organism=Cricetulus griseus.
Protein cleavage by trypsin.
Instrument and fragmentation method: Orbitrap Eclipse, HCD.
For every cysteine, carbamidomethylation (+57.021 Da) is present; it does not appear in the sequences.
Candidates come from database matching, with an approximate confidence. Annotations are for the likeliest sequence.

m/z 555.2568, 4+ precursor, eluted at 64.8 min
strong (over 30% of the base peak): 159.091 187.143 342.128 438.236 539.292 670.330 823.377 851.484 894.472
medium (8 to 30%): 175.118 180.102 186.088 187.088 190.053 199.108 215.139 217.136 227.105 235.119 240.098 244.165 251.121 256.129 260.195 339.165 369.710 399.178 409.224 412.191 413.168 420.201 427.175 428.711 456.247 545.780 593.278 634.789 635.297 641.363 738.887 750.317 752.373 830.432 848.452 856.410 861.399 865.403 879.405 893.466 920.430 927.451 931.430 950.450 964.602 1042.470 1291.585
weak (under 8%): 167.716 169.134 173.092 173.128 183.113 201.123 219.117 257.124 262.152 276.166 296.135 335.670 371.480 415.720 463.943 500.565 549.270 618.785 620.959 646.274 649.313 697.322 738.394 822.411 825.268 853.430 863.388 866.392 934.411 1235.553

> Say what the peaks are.
159.09 (W immonium) | 670.33 (y6) | 539.29 (y5) | 342.13 (int. PED) | 244.17 (y2) | 856.41 (y7) | 879.41 (b9) | 950.45 (b10) | 413.17 (int. APED) | 186.09 (b3) | 1291.59 (b13) | 593.28 (int. PHTWA) | 427.18 (int. MGTH) | 861.40 (b9-H2O) | 1042.47 (y9) | 428.71 (y7^2) | 420.20 (y7-NH3^2) | 927.45 (y8) | 634.79 (y11^2) | 296.14 (int. GTH) | 335.67 (y6^2) | 257.12 (b4) | 697.32 (y19^3) | 620.96 (y16^3)

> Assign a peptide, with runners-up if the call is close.
AGGATPHTWAPEDAWMGTHPK, 99%

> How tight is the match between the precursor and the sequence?
Theoretical m/z = 555.2588, thus error = -3.6 ppm.

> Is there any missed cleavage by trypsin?
Zero.

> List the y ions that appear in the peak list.
y2, y5, y6, y7, y8, y9, y11, y16 and y19.